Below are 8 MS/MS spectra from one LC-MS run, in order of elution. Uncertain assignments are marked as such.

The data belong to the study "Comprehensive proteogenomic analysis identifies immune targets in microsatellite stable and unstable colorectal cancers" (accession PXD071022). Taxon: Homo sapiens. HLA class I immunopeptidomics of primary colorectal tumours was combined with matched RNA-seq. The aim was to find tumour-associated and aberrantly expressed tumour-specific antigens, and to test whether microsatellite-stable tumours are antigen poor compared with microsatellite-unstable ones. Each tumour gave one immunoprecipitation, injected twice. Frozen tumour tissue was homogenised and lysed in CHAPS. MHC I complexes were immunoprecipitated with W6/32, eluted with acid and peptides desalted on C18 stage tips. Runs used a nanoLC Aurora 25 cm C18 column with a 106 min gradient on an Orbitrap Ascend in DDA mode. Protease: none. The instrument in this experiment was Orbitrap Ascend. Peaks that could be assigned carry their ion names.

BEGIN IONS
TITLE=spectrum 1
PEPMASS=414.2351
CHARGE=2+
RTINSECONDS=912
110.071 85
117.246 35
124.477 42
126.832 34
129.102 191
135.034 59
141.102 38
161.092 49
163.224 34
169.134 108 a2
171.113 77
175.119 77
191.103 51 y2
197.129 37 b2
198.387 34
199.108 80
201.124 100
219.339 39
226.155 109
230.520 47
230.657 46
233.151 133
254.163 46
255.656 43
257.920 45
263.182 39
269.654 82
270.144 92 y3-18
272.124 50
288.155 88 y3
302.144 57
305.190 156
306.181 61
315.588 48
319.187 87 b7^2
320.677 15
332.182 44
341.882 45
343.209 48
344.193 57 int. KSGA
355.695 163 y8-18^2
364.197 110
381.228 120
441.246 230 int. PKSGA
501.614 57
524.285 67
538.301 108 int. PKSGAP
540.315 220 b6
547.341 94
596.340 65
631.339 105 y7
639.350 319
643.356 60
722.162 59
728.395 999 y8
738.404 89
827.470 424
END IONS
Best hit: VPKSGAPTA 90%
Share of listed intensity explained: 40%
Backbone bonds with an ion: 4 of 8
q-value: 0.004
Taxon: Homo sapiens
Observed mass: 826.456 Da

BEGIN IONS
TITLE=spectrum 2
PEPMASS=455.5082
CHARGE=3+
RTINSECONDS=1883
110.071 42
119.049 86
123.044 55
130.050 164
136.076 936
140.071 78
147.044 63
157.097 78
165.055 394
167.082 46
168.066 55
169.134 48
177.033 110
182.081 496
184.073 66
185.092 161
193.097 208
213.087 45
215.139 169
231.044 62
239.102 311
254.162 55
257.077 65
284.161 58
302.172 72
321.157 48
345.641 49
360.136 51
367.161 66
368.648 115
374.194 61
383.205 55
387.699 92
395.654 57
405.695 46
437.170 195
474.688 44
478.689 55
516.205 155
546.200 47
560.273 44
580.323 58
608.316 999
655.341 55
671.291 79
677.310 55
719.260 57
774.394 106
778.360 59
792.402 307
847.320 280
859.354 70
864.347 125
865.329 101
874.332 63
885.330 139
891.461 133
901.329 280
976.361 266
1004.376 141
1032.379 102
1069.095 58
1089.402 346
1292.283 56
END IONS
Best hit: unidentified
Observed mass: 1363.503 Da

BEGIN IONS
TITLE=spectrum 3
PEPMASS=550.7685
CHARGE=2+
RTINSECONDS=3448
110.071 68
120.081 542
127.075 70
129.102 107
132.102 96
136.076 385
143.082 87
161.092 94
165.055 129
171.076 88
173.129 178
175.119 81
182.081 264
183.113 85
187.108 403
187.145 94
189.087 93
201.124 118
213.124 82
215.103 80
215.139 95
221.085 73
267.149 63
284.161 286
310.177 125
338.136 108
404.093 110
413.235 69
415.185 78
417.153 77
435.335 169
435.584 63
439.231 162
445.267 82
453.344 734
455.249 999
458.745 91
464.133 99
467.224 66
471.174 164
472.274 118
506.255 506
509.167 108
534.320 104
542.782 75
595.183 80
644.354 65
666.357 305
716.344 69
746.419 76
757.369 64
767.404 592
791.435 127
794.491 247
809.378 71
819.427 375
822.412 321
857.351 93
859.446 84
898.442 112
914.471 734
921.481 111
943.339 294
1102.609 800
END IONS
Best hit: unidentified
Observed mass: 1099.522 Da

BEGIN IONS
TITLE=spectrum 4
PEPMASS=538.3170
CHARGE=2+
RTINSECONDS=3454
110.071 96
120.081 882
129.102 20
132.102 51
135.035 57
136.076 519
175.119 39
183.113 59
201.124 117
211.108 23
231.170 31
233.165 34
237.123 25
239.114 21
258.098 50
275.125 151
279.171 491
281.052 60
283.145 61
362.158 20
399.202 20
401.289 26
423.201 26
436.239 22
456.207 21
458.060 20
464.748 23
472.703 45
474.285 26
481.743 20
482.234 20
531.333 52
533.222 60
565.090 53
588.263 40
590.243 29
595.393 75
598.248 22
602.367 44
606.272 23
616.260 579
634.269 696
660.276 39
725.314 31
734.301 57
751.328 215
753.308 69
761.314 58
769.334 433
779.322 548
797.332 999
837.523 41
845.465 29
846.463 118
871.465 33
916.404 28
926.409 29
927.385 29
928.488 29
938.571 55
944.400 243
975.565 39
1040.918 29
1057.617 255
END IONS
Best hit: not identified
Observed mass: 1074.619 Da
Seems to contain ions of: HHSGNTYFL (2+), giving y1 132.102; b2 275.125; y2 279.171; b3 362.158; b5 533.222; b6 634.269; b7 797.332; b8 944.400

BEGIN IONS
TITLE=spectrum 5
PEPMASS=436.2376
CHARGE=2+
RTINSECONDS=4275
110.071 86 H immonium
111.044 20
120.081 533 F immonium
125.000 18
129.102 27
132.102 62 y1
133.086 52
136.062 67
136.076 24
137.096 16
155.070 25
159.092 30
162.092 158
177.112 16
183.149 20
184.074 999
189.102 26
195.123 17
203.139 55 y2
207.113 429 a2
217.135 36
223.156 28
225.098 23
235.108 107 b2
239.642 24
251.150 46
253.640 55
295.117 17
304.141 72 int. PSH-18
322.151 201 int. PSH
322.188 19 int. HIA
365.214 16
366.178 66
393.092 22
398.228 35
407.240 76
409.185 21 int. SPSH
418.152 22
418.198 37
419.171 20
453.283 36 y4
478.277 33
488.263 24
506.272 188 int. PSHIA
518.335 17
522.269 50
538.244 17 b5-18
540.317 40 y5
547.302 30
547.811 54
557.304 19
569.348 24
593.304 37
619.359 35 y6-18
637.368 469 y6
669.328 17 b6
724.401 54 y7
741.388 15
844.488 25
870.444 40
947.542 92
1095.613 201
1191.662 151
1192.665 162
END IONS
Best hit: FSPSHIAL 95%
Share of listed intensity explained: 45%
Backbone bonds with an ion: 6 of 7
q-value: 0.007
Taxon: Homo sapiens
Observed mass: 870.461 Da

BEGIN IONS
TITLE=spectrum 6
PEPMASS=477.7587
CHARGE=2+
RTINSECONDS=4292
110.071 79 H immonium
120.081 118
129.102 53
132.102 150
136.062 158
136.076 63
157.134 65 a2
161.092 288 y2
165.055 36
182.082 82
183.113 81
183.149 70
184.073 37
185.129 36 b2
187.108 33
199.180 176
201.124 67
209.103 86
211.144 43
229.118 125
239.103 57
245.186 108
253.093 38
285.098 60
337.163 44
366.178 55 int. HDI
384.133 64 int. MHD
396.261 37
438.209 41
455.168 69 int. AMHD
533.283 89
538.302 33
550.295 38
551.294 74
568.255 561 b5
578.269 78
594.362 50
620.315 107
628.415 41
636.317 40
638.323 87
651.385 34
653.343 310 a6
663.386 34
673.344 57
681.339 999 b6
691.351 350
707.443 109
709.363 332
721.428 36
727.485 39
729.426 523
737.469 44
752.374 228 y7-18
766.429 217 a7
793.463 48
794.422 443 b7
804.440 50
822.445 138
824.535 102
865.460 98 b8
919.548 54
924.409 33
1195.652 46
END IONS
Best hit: IAMHDIIAA 90%
Share of listed intensity explained: 44%
Backbone bonds with an ion: 5 of 8
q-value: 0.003
Taxon: Homo sapiens
Observed mass: 953.503 Da
Probable co-eluting peptide: AHQTISALI (2+), giving y1 132.102; b2 209.103; y2 245.186; b3 337.163; b4 438.209; b5 551.294; b6 638.323; b7 709.363; b8 822.445

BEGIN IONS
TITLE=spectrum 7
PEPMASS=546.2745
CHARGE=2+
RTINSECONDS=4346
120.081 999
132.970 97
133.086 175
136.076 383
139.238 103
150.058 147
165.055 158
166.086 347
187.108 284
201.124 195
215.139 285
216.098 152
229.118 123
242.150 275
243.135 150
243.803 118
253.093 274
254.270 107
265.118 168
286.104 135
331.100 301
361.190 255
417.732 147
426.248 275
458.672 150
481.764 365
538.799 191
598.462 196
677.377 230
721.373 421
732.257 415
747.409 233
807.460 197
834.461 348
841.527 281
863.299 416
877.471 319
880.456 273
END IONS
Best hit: none found
Observed mass: 1090.534 Da

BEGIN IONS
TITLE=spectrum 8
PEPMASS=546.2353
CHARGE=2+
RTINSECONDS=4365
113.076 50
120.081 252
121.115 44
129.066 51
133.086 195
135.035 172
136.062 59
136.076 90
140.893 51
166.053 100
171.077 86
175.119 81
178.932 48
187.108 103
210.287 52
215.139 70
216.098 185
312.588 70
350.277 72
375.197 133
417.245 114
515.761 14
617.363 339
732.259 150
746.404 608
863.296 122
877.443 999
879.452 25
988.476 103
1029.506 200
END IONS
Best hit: no confident match
Observed mass: 1090.456 Da